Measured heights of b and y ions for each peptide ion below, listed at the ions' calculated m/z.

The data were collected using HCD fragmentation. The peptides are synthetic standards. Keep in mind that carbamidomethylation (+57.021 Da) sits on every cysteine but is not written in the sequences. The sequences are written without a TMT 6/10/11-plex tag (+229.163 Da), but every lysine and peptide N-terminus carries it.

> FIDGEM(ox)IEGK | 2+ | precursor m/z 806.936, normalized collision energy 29
376.276  8 (y1);
377.239  25 (b1);
433.297  36 (y2);
490.323  23 (b2);
562.340  12 (y3);
605.350  100 (b3);
618.821  3 (y9^2);
662.371  4 (b4);
675.424  9 (y4);
791.414  17 (b5);
822.459  9 (y5);
938.449  6 (b6);
951.502  1 (y6);
1008.523  48 (y7);
1051.533  7 (b7);
1123.550  14 (y8);
1180.576  12 (b8);
1236.634  9 (y9)

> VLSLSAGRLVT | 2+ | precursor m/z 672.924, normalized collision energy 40
120.066  5 (y1);
219.134  6 (y2);
329.239  100 (b1);
442.323  40 (b2);
488.319  3 (y4);
507.319  82 (b8^2);
529.355  46 (b3);
563.861  19 (b9^2);
613.395  14 (b10^2);
616.378  8 (y6);
642.439  55 (b4);
703.410  17 (y7);
729.471  42 (b5);
800.508  12 (b6);
816.494  12 (y8);
857.529  18 (b7);
903.526  25 (y9);
1016.610  44 (y10);
1126.715  9 (b9)

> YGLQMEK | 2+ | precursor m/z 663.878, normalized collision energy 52
376.276  36 (y1);
393.234  69 (b1);
450.255  100 (b2);
505.318  12 (y2);
563.339  32 (b3);
636.359  6 (y3);
691.398  16 (b4);
764.417  2 (y4)

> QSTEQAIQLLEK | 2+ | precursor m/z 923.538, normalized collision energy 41
358.229  80 (b1);
376.276  84 (y1);
445.261  38 (b2);
505.318  48 (y2);
546.308  29 (b3);
618.402  42 (y3);
675.351  67 (b4);
731.486  29 (y4);
803.410  100 (b5);
859.545  21 (y5);
874.447  97 (b6);
972.629  12 (y6);
987.531  39 (b7);
1043.666  8 (y7);
1115.589  31 (b8);
1171.725  3 (y8);
1228.673  8 (b9);
1300.767  2 (y9);
1341.758  3 (b10);
1470.800  1 (b11);
1488.847  2 (y11)

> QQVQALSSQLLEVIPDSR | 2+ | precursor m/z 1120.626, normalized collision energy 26
175.119  3 (y1);
262.151  100 (y2);
358.229  14 (b1);
474.231  78 (y4);
486.287  13 (b2);
585.356  24 (b3);
587.315  30 (y5);
686.383  13 (y6);
713.414  18 (b4);
784.451  12 (b5);
815.426  11 (y7);
897.536  23 (b6);
928.510  6 (y8);
984.568  6 (b7);
1041.594  5 (y9);
1199.658  7 (b9);
1256.684  6 (y11);
1312.742  6 (b10);
1343.717  9 (y12);
1425.826  5 (b11);
1456.801  4 (y13);
1554.869  6 (b12);
1653.937  9 (b13);
1767.021  9 (b14)

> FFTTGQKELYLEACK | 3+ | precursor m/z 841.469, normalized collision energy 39
376.276  73 (y1);
377.239  100 (b1);
524.307  51 (b2);
536.306  61 (y2);
607.344  86 (y3);
625.355  27 (b3);
634.874  22 (b7^2);
699.395  94 (b8^2);
726.402  15 (b4);
736.386  60 (y4);
755.937  43 (b9^2);
783.424  10 (b5);
806.463  8 (y9^2);
837.469  39 (b10^2);
849.470  46 (y5);
870.492  4 (y10^2);
899.003  8 (y11^2);
911.482  14 (b6);
949.526  12 (y12^2);
958.532  24 (b12^2);
994.051  6 (b13^2);
1000.050  10 (y13^2);
1012.534  33 (y6);
1073.585  8 (y14^2);
1125.618  16 (y7);
1254.660  11 (y8);
1397.783  4 (b8)

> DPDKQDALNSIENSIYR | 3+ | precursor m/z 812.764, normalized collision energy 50
175.119  57 (y1);
338.182  13 (y2);
345.197  100 (b1);
442.250  5 (b2);
451.266  6 (y3);
457.771  6 (b4^2);
521.800  5 (b5^2);
538.298  8 (y4);
548.275  1 (y9^2);
557.277  41 (b3);
579.314  56 (b6^2);
614.832  20 (b7^2);
652.341  16 (y5);
671.374  7 (b8^2);
728.396  8 (b9^2);
771.912  2 (b10^2);
781.384  5 (y6);
894.468  4 (y7);
914.535  1 (b4);
981.500  5 (y8);
1095.543  5 (y9);
1157.620  4 (b6);
1208.627  2 (y10);
1228.657  1 (b7);
1279.664  8 (y11);
1394.691  1 (y12)

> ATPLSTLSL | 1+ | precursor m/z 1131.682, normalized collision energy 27
301.207  18 (b1);
402.255  91 (b2);
612.392  47 (b4);
699.424  44 (b5);
730.435  43 (y7);
800.472  55 (b6);
831.482  20 (y8);
913.556  100 (b7);
1000.588  65 (b8)

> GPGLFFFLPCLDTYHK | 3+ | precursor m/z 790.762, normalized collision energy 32
257.171  19 (y2^2);
287.192  3 (b1);
338.703  5 (y3^2);
376.276  31 (y1);
389.226  12 (y4^2);
441.266  3 (b3);
446.740  7 (y5^2);
503.282  7 (y6^2);
513.335  46 (y2);
554.350  16 (b4);
583.297  6 (y7^2);
631.824  100 (y8^2);
676.398  17 (y3);
688.366  11 (y9^2);
701.418  54 (b5);
777.446  19 (y4);
848.487  72 (b6);
892.473  27 (y5);
995.555  74 (b7);
998.005  2 (b15^2);
1005.557  12 (y6);
1108.639  76 (b8);
1165.587  12 (y7);
1262.640  83 (y8);
1365.723  3 (b10);
1375.724  4 (y9);
1522.793  1 (y10);
1593.834  3 (b12)